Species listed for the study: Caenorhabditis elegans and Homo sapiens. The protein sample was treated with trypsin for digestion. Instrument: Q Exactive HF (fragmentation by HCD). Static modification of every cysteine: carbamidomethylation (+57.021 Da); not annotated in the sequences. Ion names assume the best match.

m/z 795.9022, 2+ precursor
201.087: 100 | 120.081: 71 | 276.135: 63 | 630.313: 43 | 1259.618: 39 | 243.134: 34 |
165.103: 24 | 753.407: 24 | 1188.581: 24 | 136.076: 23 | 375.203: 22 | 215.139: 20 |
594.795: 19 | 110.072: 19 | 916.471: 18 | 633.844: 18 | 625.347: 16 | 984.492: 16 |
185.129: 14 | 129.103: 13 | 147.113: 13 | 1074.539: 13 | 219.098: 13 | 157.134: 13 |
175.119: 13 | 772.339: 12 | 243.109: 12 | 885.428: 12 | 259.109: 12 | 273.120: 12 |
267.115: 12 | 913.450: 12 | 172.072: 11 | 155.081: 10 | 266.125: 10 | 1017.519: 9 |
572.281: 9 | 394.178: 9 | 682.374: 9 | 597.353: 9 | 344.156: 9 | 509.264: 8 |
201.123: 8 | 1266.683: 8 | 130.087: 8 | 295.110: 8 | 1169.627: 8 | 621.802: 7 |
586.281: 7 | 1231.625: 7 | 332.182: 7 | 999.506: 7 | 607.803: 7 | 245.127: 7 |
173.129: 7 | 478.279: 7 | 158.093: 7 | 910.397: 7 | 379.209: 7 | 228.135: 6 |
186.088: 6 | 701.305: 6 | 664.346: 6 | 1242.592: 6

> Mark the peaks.
| m/z | ion |
|---|---|
| 110.072 | H immonium |
| 120.081 | F immonium |
| 136.076 | Y immonium |
| 157.134 | internal AL-CO |
| 158.093 | internal NA-CO |
| 172.072 | internal GN |
| 185.129 | internal AL |
| 186.088 | internal NA |
| 201.087 | y2-H2O |
| 215.139 | internal LE-CO |
| 219.098 | y2 |
| 228.135 | internal QV |
| 243.109 | internal GNA |
| 243.134 | internal LE |
| 259.109 | b2-NH3 |
| 266.125 | internal HQ |
| 273.120 | internal TGN |
| 276.135 | b2 |
| 332.182 | y3 |
| 344.156 | internal TGNA |
| 375.203 | b3 |
| 379.209 | internal LHQ |
| 478.279 | internal QVLH |
| 509.264 | b8^2 |
| 586.281 | b10-NH3^2 |
| 594.795 | b10^2 |
| 597.353 | a5 |
| 621.802 | b11-NH3^2 |
| 625.347 | b5 |
| 630.313 | b11^2 |
| 753.407 | b6 |
| 916.471 | b7 |
| 999.506 | b8-H2O |
| 1017.519 | b8 |
| 1074.539 | b9 |
| 1188.581 | b10 |
| 1231.625 | a11 |
| 1242.592 | b11-NH3 |
| 1259.618 | b11 |

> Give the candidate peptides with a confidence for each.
{"FQVLHQYTGNALEA": "very high"}

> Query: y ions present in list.
y2 and y3.

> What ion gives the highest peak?
The peak at m/z 201.087 belongs to y2-H2O, i.e. the last 2 residues (EA), charge 1+ after loss of water.